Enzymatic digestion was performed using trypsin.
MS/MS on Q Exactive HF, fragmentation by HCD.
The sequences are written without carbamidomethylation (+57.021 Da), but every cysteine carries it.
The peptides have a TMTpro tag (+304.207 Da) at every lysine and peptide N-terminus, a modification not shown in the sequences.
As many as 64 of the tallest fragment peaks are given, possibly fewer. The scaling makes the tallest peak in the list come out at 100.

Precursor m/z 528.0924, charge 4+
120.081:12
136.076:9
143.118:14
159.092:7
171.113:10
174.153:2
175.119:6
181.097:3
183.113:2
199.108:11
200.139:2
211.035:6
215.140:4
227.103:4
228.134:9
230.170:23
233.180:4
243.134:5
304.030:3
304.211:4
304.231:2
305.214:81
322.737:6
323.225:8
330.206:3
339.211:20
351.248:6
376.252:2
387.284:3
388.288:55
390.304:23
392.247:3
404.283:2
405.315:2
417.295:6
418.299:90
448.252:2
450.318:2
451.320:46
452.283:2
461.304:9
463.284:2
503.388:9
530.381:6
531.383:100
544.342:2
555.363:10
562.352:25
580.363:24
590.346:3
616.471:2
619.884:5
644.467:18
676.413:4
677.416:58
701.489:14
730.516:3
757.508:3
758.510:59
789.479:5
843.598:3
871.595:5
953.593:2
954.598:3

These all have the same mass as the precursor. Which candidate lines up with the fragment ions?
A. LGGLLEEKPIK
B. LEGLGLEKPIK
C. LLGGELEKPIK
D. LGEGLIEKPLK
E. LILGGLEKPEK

LILGGLEKPEK (E).

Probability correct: 99%
What each peak is: 143.118 int(LG-CO) | 171.113 int(LG) | 199.108 int(PE-CO) | 215.140 int(LE-CO) | 227.103 int(PE) | 228.134 int(LGG) | 243.134 int(LE) | 305.214 cleaved tag | 330.206 y3-H2O^2 | 339.211 y3^2 | 390.304 a1 | 418.299 b1 | 451.320 y1 | 503.388 a2 | 531.383 b2 | 555.363 y4^2 | 562.352 y2-H2O | 580.363 y2 | 616.471 a3 | 619.884 y5^2 | 644.467 b3 | 677.416 y3 | 701.489 b4 | 730.516 a5 | 758.510 b5 | 843.598 a6 | 871.595 b6